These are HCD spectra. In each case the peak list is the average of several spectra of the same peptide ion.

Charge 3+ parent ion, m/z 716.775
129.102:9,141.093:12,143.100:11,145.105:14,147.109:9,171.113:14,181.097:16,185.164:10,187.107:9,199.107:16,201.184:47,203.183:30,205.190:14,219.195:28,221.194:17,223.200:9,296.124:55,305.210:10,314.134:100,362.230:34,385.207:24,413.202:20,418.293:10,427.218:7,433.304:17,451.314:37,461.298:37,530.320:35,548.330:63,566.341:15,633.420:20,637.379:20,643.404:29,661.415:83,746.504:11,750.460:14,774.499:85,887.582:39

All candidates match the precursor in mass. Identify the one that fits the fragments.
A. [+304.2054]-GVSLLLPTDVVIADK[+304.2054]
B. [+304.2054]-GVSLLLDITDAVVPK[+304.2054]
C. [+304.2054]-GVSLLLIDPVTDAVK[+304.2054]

Best fit: A
Matched b and y ions by option: 10 for A, 8 for B and 7 for C.

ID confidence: 0.99
Assignments: internal-PT-CO (171.113); internal-PT-H2O (181.097); internal-VS (187.107); internal-PT (199.107); internal-PTD-H2O (296.124); intact tag (305.210); internal-PTD (314.134); b1 (362.230); internal-PTDV (413.202); internal-LPTD (427.218); a2 (433.304); y1 (451.314); b2 (461.298); b3-H2O (530.320); b3 (548.330); y2 (566.341); a4 (633.420); y3 (637.379); b4-H2O (643.404); b4 (661.415); a5 (746.504); y4 (750.460); b5 (774.499); b6 (887.582)